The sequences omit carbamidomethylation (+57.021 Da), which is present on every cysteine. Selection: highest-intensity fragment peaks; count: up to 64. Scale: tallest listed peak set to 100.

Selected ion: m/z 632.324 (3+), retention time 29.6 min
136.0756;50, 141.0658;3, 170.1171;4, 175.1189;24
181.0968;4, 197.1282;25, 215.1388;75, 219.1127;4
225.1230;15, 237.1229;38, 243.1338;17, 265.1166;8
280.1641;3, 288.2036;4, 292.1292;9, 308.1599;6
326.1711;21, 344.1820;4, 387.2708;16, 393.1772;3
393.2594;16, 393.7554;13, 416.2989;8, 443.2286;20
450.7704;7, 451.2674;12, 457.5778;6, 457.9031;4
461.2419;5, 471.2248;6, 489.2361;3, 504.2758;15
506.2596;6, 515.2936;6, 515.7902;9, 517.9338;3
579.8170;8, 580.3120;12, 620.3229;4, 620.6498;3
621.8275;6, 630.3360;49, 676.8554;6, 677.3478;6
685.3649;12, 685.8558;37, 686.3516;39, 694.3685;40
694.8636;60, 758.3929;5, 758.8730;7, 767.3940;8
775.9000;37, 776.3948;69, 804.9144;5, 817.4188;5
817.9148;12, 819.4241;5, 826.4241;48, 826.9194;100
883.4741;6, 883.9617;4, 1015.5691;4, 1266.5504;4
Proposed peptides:
1) ELTYQTEEDRKNVLR as its M+1 isotope, likely, 80%
2) ELTYQ[Deamidated]TEEDRKNVLR, unlikely, 10%
The 1 Da shift has two readings: isotope or deamidation.
Measured neutral mass: 1893.950 Da (M+1 peak)
Annotation, taking the likeliest candidate:
imm. Y: 136.0756
y1: 175.1189
a2: 215.1388
b2-18: 225.1230
TY-28 internal: 237.1229
b2: 243.1338
TY internal: 265.1166
y2: 288.2036
YQ internal: 292.1292
b3-18: 326.1711
b3: 344.1820
y3: 387.2708
TYQ internal: 393.1772
y6^2: 393.2594
y7^2: 450.7704
b4-18: 489.2361
LTYQ internal: 506.2596
y8^2: 515.2936
y9^2: 579.8170
y10-17^2: 621.8275
y10^2: 630.3360
y11-18^2: 685.3649
y11-17^2: 685.8558
y11-17^2 M+1: 686.3516
y11^2: 694.3685
y11^2 M+1: 694.8636
y12-17^2: 767.3940
y12^2: 775.9000
y12^2 M+1: 776.3948
y13-18^2: 817.4188
y13-17^2: 817.9148
y13^2: 826.4241
y13^2 M+1: 826.9194

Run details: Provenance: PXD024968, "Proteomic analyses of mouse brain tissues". The analysed material came from Mus musculus. Peptides were generated by digestion with trypsin. Instrument: Q Exactive HF; fragmentation: HCD.